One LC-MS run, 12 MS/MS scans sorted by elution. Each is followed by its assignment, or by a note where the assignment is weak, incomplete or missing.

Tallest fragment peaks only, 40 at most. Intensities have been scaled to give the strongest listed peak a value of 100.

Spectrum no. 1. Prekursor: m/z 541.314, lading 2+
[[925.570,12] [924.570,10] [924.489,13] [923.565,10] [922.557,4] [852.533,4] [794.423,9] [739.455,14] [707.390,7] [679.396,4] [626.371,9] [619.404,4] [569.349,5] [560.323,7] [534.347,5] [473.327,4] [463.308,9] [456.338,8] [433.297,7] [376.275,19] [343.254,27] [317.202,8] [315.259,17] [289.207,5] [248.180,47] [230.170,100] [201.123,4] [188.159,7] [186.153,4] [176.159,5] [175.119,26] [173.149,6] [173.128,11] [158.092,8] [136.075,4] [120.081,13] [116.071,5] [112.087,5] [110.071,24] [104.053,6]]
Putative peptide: (+229.16)-SVSGFSLR
Assignment confidence: 99%
PTMs: a TMT 6/10/11-plex tag on the N-terminus
Molecular formula: C45[13C]4H81N12[15N]O14
Bond coverage: 5 of 7
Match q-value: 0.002
Species: Oreochromis niloticus
Precursor neutral mass: 1080.613 Da
Peak labels:
- 230.170: cleaved tag
- 175.119: y1
- 120.081: imm. F
- 794.423: b6
- 158.092: y1-NH3
- 317.202: b1
- 707.390: b5
- 560.323: b4
- 289.207: a1
- 112.087: imm. R-NH3
- 679.396: a5

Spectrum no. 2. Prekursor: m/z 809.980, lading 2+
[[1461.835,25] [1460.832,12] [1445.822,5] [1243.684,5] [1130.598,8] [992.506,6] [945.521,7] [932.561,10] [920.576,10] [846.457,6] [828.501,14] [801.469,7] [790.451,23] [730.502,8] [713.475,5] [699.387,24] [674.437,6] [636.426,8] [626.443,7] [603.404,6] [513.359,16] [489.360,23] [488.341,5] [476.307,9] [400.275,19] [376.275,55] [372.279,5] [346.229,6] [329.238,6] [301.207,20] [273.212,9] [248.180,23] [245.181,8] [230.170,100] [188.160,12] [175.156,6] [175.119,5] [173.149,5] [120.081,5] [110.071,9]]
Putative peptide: (+229.16)-AVLISDPTTDK(+229.16) picked at isotope +1
Assignment confidence: 99%
PTMs: a TMT 6/10/11-plex tag on the N-terminus and a TMT 6/10/11-plex tag on K11
Molecular formula: C66[13C]8H126N14[15N]2O23
Bond coverage: 7 of 10
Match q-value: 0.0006
Species: Oreochromis niloticus
Precursor neutral mass: 1617.945 Da (M+1 peak)
Peak labels:
- 230.170: cleaved tag
- 376.275: y1
- 790.451: y5
- 301.207: b1
- 400.275: b2
- 513.359: b3
- 828.501: b6
- 273.212: a1
- 626.443: b4
- 992.506: y7
- 372.279: a2
- 713.475: b5

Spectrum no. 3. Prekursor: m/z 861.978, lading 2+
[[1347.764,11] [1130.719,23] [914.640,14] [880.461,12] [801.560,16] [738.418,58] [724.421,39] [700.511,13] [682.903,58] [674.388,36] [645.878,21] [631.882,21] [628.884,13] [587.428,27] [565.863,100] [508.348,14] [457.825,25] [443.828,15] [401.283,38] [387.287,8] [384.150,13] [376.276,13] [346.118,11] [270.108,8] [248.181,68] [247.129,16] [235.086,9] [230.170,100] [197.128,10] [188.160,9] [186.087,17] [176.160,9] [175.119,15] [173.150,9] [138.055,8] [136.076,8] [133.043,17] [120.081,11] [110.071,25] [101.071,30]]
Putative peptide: (+229.16)-K(+229.16)ITITDC(+57.02)GQLD picked at isotope +1
Assignment confidence: 99%
PTMs: a TMT 6/10/11-plex tag on the N-terminus, a TMT 6/10/11-plex tag on K1 and carbamidomethylation on C7
Molecular formula: C68[13C]8H130N16[15N]2O24S
Bond coverage: 9 of 10
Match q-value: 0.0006
Species: Oreochromis niloticus
Precursor neutral mass: 1721.941 Da (M+1 peak)
Peak labels:
- 230.170: cleaved tag
- 565.863: b6^2
- 738.418: b9^2
- 674.388: b8^2
- 101.071: imm. Q
- 587.428: b1
- 1130.719: b6
- 645.878: b7^2
- 133.043: imm. C(cam)
- 247.129: y2
- 801.560: b3
- 508.348: b5^2
- 914.640: b4
- 700.511: b2
- 1347.764: b8
- 346.118: int. C(+57.02)GQ

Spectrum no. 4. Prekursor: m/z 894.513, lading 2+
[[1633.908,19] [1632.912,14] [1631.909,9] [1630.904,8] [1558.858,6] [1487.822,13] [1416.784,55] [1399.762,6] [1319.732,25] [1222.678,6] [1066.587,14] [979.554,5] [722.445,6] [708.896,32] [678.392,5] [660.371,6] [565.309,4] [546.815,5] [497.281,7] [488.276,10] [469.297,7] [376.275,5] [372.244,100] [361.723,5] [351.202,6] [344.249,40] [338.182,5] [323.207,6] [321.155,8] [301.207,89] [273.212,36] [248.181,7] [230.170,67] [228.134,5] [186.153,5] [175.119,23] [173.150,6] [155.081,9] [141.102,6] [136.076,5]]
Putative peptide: (+229.16)-AAPPGVSTTVLNIYR
Assignment confidence: 99%
PTMs: a TMT 6/10/11-plex tag on the N-terminus
Molecular formula: C78[13C]4H135N20[15N]O23
Bond coverage: 10 of 14
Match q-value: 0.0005
Precursor neutral mass: 1787.011 Da
Peak labels:
- 372.244: b2
- 301.207: b1
- 230.170: cleaved tag
- 1416.784: y13
- 344.249: a2
- 273.212: a1
- 708.896: y13^2
- 1319.732: y12
- 175.119: y1
- 1066.587: y9
- 1487.822: y14
- 155.081: int. PG
- 321.155: y2-NH3
- 469.297: b3
- 1399.762: y13-NH3
- 660.371: y12^2
- 1222.678: y11
- 722.445: b6
- 351.202: int. PPGV
- 678.392: y5
- 228.134: int. LN
- 136.076: imm. Y
- 979.554: y8
- 338.182: y2
- 565.309: y4

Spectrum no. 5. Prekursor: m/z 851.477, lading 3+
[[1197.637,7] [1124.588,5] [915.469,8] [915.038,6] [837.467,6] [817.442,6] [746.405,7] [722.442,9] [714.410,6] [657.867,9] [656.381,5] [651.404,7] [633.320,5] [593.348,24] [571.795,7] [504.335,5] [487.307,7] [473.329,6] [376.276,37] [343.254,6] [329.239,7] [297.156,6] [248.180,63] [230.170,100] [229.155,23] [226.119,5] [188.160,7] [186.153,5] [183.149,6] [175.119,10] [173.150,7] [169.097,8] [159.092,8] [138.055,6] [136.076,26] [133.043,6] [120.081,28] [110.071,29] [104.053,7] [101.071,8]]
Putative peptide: (+229.16)-SEGIK(+229.16)PDELTWDAFQK(+229.16) picked at isotope +1
Assignment confidence: 99%
PTMs: a TMT 6/10/11-plex tag on the N-terminus, a TMT 6/10/11-plex tag on K5 and a TMT 6/10/11-plex tag on K16
Molecular formula: C108[13C]12H186N23[15N]3O34
Bond coverage: 9 of 15
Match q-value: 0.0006
Species: Oreochromis niloticus
Precursor neutral mass: 2551.409 Da (M+1 peak)
Peak labels:
- 230.170: cleaved tag
- 376.276: y1
- 120.081: imm. F
- 593.348: b7^2
- 722.442: y4
- 657.867: b8^2
- 159.092: imm. W
- 101.071: imm. Q
- 487.307: b5^2
- 651.404: y3
- 837.467: y5
- 714.410: b9^2
- 1124.588: y7
- 504.335: y2

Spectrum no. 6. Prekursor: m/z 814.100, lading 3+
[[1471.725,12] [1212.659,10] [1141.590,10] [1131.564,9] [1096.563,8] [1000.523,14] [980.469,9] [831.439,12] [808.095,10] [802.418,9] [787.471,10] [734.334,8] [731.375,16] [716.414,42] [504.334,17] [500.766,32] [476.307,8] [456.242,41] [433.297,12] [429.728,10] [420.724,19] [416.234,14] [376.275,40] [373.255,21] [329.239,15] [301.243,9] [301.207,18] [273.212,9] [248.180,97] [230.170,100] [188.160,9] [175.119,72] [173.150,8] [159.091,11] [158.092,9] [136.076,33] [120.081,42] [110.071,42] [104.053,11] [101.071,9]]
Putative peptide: (+229.16)-SQSPQTAAM(+15.99)LFTVDPDAGK(+229.16) picked at isotope +2
Assignment confidence: 90%
PTMs: a TMT 6/10/11-plex tag on the N-terminus, oxidation on M9 and a TMT 6/10/11-plex tag on K19
Molecular formula: C100[13C]8H174N24[15N]2O35S
Bond coverage: 6 of 18
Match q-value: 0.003
Species: Oreochromis niloticus
Precursor neutral mass: 2439.278 Da (M+2 peak)
Peak labels:
- 230.170: cleaved tag
- 716.414: y5
- 120.081: imm. F
- 376.275: y1
- 504.334: y3
- 1000.523: b8
- 433.297: y2
- 831.439: y6
- 104.053: imm. M
- 101.071: imm. Q

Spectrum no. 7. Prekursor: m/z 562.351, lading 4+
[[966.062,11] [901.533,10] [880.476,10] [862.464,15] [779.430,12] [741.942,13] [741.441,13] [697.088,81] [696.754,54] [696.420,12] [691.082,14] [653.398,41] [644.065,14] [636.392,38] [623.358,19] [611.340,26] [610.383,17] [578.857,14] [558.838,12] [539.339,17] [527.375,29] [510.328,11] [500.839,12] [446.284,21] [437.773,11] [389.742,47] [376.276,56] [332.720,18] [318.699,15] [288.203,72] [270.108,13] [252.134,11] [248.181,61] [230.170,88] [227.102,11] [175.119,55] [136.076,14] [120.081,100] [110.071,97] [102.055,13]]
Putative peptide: (+229.16)-SEAK(+229.16)LEEILK(+229.16)EIR picked at isotope +1
Assignment confidence: 99%
PTMs: a TMT 6/10/11-plex tag on the N-terminus, a TMT 6/10/11-plex tag on K4 and a TMT 6/10/11-plex tag on K10
Molecular formula: C92[13C]12H180N21[15N]3O29
Bond coverage: 6 of 12
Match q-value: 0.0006
Species: Oreochromis niloticus
Precursor neutral mass: 2245.375 Da (M+1 peak)
Peak labels:
- 230.170: cleaved tag
- 288.203: y2
- 175.119: y1
- 653.398: b11^3
- 623.358: b7^2
- 610.383: b10^3
- 102.055: imm. E
- 500.839: y6^2
- 558.838: b6^2
- 437.773: b4^2

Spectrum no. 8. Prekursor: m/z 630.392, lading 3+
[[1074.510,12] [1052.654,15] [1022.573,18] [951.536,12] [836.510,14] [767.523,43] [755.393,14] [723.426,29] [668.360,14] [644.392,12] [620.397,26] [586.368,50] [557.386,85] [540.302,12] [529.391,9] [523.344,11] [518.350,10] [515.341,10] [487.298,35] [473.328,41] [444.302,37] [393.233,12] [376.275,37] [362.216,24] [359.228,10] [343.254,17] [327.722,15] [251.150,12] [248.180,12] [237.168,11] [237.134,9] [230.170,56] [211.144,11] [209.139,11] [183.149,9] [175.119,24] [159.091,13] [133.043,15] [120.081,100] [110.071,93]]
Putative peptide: (+229.16)-LTIPLVADLHVAQLR picked at isotope +1
Assignment confidence: 99%
PTMs: a TMT 6/10/11-plex tag on the N-terminus
Molecular formula: C84[13C]4H151N22[15N]O22
Bond coverage: 11 of 14
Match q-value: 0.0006
Species: Oreochromis niloticus
Precursor neutral mass: 1888.154 Da (M+1 peak)
Peak labels:
- 110.071: imm. H
- 557.386: b3
- 230.170: cleaved tag
- 586.368: y5
- 767.523: b5
- 444.302: b2
- 487.298: y4
- 723.426: y6
- 362.216: y6^2
- 175.119: y1
- 1022.573: y9
- 343.254: b1
- 1052.654: b8
- 836.510: y7
- 951.536: y8
- 251.150: int. LH
- 209.139: int. HV-CO
- 211.144: int. IP
- 529.391: a3
- 183.149: int. IP-CO
- 237.134: int. HV

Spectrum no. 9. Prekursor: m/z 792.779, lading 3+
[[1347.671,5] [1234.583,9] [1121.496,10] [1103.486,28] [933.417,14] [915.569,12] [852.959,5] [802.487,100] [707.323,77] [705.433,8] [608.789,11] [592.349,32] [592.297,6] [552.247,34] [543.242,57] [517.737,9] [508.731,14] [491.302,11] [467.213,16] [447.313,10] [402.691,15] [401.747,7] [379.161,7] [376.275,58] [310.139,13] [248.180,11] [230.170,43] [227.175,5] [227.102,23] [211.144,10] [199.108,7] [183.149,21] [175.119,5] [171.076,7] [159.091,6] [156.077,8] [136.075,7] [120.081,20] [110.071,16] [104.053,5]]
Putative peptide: (+229.16)-C(+57.02)TTDPETSLLLLPITDK(+229.16) picked at isotope +1
Assignment confidence: 99%
PTMs: a TMT 6/10/11-plex tag on the N-terminus, carbamidomethylation on C1 and a TMT 6/10/11-plex tag on K17
Molecular formula: C99[13C]8H181N21[15N]2O34S
Bond coverage: 12 of 16
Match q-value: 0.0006
Species: Oreochromis niloticus
Precursor neutral mass: 2375.315 Da (M+1 peak)
Peak labels:
- 802.487: y5
- 707.323: b4
- 376.275: y1
- 230.170: cleaved tag
- 592.349: y3
- 1103.486: b8-H2O
- 227.102: int. PE
- 183.149: int. LP-CO
- 933.417: b6
- 915.569: y6
- 491.302: y2
- 1121.496: b8
- 211.144: int. LP
- 1234.583: b9
- 705.433: y4
- 199.108: int. PE-CO
- 401.747: y5^2
- 592.297: b3
- 227.175: int. LL
- 1347.671: b10

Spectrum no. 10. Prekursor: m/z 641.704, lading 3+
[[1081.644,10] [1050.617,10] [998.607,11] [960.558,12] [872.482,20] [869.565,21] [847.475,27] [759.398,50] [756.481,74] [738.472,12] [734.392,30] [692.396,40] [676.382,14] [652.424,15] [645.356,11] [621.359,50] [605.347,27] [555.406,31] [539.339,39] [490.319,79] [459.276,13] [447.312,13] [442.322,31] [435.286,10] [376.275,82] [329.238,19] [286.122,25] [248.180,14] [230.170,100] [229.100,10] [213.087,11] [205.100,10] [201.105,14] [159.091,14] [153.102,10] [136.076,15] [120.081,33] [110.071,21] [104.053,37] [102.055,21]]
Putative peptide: (+229.16)-VILSNLETMAMNK(+229.16) picked at isotope +1
Assignment confidence: 99%
PTMs: a TMT 6/10/11-plex tag on the N-terminus and a TMT 6/10/11-plex tag on K13
Molecular formula: C78[13C]8H150N18[15N]2O24S2
Bond coverage: 10 of 12
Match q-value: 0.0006
Species: Oreochromis niloticus
Precursor neutral mass: 1922.090 Da (M+1 peak)
Peak labels:
- 230.170: cleaved tag
- 376.275: y1
- 490.319: y2
- 756.481: b5
- 621.359: y3
- 692.396: y4
- 104.053: imm. M
- 555.406: b3
- 442.322: b2
- 102.055: imm. E
- 869.565: b6
- 329.238: b1
- 738.472: b5-H2O
- 998.607: b7
- 1081.644: b8-H2O

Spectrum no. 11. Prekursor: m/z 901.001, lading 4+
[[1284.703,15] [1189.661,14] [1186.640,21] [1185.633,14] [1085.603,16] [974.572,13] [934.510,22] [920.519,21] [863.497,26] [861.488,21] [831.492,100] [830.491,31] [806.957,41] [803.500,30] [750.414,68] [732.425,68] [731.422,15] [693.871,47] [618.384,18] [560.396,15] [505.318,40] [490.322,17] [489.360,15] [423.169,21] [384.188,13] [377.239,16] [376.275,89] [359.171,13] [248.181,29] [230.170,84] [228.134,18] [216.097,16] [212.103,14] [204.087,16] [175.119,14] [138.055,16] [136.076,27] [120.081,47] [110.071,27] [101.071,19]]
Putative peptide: (+229.16)-EK(+229.16)NQENANLILNITDLQSQLENLEK(+229.16) picked at isotope +2
Assignment confidence: 80%
Not ruled out: (+229.16)-EK(+229.16)NQENANLILNITDLQ(+0.98)SQLENLEK(+229.16) picked at isotope +1 (10%); something else (10%)
Deamidation and a 13C precursor both add about 1 Da.
Species: Oreochromis niloticus
Precursor neutral mass: 3599.975 Da (M+2 peak)
Peak labels, taking the likeliest candidate:
- 376.275: y1
- 230.170: cleaved tag
- 750.414: b9^2
- 693.871: b8^2
- 806.957: b10^2
- 505.318: y2
- 863.497: b11^2
- 920.519: b12^2
- 861.488: y5
- 101.071: imm. Q
- 1085.603: y7-NH3
- 1189.661: y8
- 974.572: y6

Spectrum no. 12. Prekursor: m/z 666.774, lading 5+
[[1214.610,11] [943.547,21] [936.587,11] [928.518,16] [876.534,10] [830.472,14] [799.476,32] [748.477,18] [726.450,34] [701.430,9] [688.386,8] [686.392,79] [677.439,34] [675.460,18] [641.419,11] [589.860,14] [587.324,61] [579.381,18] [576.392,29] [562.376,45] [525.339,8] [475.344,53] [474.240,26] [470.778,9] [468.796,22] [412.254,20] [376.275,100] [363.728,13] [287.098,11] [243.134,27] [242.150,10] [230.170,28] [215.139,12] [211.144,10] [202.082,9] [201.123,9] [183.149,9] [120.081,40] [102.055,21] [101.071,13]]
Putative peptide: (+229.16)-DELVLEGNDIELVSNSAALIQQATTVK(+229.16) picked at isotope +1
Assignment confidence: 85%
Not ruled out: something else (15%)
PTMs: a TMT 6/10/11-plex tag on the N-terminus and a TMT 6/10/11-plex tag on K27
Molecular formula: C139[13C]8H248N34[15N]2O50
Bond coverage: 12 of 26
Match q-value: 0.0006
Species: Oreochromis niloticus
Precursor neutral mass: 3328.834 Da (M+1 peak)
Peak labels:
- 376.275: y1
- 686.392: b4
- 587.324: b3
- 475.344: y2
- 677.439: y4
- 799.476: b5
- 576.392: y3
- 230.170: cleaved tag
- 243.134: int. EL
- 474.240: b2
- 102.055: imm. E
- 748.477: y5
- 928.518: b6
- 101.071: imm. Q
- 215.139: int. EL-CO
- 287.098: int. GND
- 1214.610: b9
- 876.534: y6
- 242.150: int. IQ
- 201.123: int. TV
- 202.082: int. SN

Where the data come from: Taxonomy: Oreochromis niloticus niloticus. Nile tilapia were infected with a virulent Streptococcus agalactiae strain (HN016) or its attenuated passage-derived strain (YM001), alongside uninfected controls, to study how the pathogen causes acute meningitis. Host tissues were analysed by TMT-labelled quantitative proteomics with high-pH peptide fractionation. Conditions of this sample: fraction: 10. The protease here was trypsin. Mass spectrometer Q Exactive, fragmentation HCD.